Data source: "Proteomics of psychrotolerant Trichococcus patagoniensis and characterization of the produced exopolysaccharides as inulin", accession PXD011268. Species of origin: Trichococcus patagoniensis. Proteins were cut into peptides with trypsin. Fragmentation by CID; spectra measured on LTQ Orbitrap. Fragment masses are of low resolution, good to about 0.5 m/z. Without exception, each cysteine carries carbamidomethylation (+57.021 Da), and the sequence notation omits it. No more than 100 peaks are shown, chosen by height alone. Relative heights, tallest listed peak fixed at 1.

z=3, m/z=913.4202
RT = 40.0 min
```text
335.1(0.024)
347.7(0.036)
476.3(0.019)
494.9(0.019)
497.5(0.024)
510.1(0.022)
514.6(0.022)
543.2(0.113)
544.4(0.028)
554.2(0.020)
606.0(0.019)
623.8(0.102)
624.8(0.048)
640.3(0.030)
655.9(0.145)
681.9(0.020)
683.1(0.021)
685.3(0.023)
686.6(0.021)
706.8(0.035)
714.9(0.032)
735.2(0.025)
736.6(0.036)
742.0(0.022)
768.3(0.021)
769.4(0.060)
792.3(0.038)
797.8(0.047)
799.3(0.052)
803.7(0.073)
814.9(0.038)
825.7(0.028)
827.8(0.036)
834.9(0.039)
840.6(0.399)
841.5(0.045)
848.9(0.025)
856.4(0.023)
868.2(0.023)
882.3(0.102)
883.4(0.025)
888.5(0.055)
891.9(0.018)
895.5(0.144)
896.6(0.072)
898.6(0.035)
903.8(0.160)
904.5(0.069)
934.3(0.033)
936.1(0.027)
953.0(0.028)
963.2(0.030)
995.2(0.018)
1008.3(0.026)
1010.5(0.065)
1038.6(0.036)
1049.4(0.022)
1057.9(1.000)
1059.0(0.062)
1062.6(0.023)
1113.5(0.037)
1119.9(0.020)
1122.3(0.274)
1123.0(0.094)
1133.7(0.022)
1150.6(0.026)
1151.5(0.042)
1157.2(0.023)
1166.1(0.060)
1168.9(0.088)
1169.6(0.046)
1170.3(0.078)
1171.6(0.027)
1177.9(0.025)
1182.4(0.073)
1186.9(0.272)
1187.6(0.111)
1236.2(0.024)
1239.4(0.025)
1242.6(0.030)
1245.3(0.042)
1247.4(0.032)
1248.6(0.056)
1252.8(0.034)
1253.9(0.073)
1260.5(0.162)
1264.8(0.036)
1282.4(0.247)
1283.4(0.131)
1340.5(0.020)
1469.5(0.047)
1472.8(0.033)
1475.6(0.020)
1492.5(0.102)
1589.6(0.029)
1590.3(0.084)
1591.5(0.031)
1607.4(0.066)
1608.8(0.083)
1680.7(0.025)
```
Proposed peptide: SMFEEPNQTMAEQIAYYEAKETK [good]
Modified residues: none
Explained intensity: 33%
Cleavages seen: 6 of 22
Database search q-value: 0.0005
Peak labels:
1057.9 → y18++
840.6 → y21+++
1122.3 → y19++
1186.9 → y20++
1260.5 → y21++
888.5 → y15++
1472.8 → y12